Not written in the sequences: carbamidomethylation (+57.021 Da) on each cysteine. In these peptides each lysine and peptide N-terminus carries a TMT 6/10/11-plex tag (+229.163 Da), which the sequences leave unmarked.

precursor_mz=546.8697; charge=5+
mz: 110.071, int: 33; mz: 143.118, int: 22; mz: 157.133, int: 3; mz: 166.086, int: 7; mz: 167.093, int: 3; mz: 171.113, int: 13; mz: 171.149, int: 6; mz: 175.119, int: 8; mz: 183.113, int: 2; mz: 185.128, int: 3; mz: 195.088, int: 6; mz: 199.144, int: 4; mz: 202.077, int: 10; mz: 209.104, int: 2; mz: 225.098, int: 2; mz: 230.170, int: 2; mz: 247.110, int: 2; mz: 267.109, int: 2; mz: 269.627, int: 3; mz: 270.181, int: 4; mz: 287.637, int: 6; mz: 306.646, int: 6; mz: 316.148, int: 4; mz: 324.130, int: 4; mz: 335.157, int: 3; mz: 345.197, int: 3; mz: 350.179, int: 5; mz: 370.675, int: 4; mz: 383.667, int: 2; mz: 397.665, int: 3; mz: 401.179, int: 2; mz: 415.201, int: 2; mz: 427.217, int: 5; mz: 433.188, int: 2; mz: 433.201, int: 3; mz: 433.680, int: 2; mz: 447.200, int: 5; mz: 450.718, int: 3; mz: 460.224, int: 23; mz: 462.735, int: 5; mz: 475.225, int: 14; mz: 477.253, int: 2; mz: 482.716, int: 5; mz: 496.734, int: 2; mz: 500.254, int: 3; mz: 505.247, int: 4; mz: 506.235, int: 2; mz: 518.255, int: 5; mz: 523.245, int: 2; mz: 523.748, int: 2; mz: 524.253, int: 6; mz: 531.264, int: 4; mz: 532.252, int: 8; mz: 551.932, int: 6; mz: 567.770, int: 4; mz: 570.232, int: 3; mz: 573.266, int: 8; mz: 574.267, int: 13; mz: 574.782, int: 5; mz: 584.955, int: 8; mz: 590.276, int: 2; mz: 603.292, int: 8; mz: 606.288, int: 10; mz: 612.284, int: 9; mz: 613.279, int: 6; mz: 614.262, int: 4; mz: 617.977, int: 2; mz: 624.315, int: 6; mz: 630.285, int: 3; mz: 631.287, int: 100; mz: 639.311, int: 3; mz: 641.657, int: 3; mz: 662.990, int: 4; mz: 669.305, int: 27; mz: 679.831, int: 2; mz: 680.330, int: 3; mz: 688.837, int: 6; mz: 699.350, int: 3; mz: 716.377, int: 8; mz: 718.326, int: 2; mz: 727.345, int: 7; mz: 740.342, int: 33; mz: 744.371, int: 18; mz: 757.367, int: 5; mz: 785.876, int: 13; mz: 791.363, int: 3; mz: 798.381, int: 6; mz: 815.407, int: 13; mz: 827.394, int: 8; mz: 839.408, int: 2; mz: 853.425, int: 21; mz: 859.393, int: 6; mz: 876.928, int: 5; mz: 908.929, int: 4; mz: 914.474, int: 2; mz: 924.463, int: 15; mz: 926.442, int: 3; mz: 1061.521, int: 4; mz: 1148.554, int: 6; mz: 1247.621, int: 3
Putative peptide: DDNGLAVVM(+15.99)GHEVSHALAGHGNER (99%)
Mods: oxidation on M9
Molecular formula: C110[13C]4H181N36[15N]O39S
Calculated monoisotopic mass: 2729.3143 Da
Error: -0.8 ppm
Backbone bonds with an ion: 21 of 23
Observed mass: 2729.312 Da
Ion assignments:
  110.071 immonium H
  143.118 int. GL-CO
  157.133 int. LA-CO
  167.093 int. GH-CO
  171.113 int. GL
  171.149 int. VV-CO
  175.119 y1
  185.128 int. LA
  195.088 int. GH
  199.144 int. VV
  209.104 int. HA
  225.098 int. SH
  230.170 intact tag
  247.110 int. VM(+15.99)
  267.109 int. HE
  270.181 int. AVV
  306.646 y5++
  316.148 int. EVS
  324.130 int. GHE
  335.157 y6++
  345.197 b1
  370.675 y7++
  401.179 y3-NH3
  427.217 y8++
  460.224 b2
  462.735 y9++
  475.225 y4
  505.247 y14+++
  524.253 y15+++
  531.264 y10++
  573.266 y16+++
  574.267 b3
  574.782 y11++
  603.292 a4
  606.288 y17+++
  612.284 y5
  613.279 b4-H2O
  614.262 b4-NH3
  624.315 y12++
  631.287 b4
  639.311 y18+++
  662.990 y19+++
  669.305 y6
  679.831 y13-H2O++
  680.330 y13-H2O++ M+1
  688.837 y13++
  716.377 a5
  727.345 b5-NH3
  740.342 y7
  744.371 b5
  757.367 y14++
  785.876 y15++
  798.381 b6-NH3
  815.407 b6
  827.394 y16-CH4SO++
  853.425 y8
  859.393 y16++
  876.928 y17-CH4SO++
  908.929 y17++
  914.474 b7
  924.463 y9
  1061.521 y10
  1148.554 y11
  1247.621 y12

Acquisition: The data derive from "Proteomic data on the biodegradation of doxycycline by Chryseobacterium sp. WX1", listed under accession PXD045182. The sample comes from Chryseobacterium sp. P567. The sample: strain: WX1; material: cells; time: 24 h; medium: doxycycline degradation medium. Proteolytic enzyme: trypsin. Acquisition details: instrument Orbitrap Exploris 480, fragmentation HCD.